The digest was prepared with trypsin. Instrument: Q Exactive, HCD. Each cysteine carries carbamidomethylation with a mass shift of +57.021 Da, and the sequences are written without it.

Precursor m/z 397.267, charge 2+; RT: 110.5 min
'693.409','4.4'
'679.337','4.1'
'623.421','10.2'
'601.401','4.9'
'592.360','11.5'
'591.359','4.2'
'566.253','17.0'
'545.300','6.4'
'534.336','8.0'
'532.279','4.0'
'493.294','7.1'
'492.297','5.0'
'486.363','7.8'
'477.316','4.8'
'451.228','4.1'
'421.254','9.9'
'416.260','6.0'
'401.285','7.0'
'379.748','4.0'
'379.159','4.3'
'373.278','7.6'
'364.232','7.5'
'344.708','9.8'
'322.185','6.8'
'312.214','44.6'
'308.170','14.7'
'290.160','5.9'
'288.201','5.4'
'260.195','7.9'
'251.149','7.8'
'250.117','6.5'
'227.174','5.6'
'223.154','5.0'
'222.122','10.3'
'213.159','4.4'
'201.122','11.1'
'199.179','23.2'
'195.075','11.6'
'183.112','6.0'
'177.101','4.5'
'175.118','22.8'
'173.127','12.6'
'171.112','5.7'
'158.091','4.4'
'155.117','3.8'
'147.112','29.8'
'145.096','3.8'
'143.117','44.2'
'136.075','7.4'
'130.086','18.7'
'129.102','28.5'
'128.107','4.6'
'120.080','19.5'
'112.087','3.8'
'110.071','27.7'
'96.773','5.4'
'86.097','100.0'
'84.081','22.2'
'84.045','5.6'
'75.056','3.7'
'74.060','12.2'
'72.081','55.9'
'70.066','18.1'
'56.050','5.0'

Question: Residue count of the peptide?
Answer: Its length is 7 residues.

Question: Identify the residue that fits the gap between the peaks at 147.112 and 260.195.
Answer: The interval measures 113.083 and matches leucine or isoleucine (L/I), residue mass 113.084.

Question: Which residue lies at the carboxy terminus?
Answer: The residue is lysine (K).

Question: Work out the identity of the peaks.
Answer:
* 147.112 = y1 +K
* 260.195 = y2 +L
* 373.278 = y3 +L
* 486.363 = y4 +L
* 623.421 = y5 +H
* 312.214 = y5²⁺
* 171.112 = b2 +LG
* 308.170 = b3 +H
* 421.254 = b4 +L
* 534.336 = b5 +L
* 129.102 = y1-H2O
* 130.086 = y1-NH3
* 290.160 = b3-H2O
* 143.117 = a2
* 199.179 = int. LL-CO
* 223.154 = int. HL-CO
* 227.174 = int. LL
* 251.149 = int. HL
* 364.232 = int. HLL
* 477.316 = int. HLLL
* 84.081 = K-NH3 immonium
* 86.097 = L/I immonium
* 110.071 = H immonium

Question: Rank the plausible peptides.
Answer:
- LGHLLLK, probability 95%

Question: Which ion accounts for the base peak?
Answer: That peak, m/z 86.097, is L/I immonium: the immonium ion of leucine or isoleucine.